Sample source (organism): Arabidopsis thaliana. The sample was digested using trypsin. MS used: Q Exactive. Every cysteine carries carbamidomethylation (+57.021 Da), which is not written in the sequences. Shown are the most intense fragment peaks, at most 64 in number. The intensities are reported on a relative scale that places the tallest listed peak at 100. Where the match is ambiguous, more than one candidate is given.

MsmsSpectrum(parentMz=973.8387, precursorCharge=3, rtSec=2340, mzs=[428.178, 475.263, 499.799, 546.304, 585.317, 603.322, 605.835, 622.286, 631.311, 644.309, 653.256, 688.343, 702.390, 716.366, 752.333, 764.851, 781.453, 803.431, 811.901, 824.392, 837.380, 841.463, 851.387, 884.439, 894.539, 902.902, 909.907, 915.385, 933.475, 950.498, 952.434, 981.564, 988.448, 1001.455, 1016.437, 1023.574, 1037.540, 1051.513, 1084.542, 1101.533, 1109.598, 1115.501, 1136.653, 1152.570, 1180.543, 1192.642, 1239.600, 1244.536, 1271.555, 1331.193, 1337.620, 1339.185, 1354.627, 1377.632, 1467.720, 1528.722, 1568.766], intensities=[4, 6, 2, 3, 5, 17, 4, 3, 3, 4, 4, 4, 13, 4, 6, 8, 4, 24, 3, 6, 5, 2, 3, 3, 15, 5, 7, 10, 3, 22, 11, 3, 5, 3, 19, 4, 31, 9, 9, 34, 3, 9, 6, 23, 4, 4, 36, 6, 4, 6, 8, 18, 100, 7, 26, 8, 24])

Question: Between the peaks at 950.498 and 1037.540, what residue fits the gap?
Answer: The spacing comes out at 87.042. That corresponds to serine (S), residue mass 87.032.

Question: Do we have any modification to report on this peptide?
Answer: No modification to report.

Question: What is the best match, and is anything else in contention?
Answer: IEPLVKVDEISQTIDSDSFTVQNSVR, high

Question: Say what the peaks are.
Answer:
475.263 y4
585.317 y5-H2O
603.322 y5
702.390 y6
803.431 y7
894.539 b8
933.475 y8-NH3
950.498 y8
1023.574 b9
1037.540 y9
1136.653 b10
1152.570 y10
1239.600 y11
1337.620 y12-NH3
1339.185 y24++
1354.627 y12
1467.720 y13
1568.766 y14
Probable co-eluting peptide: LPDSFRPSSNPGTGDFEVTYVDDTM[Oxidation]R/3 at m/z 973.78, with y5 653.256, y7 915.385, y8 1016.437, b10 1101.533, y9 1115.501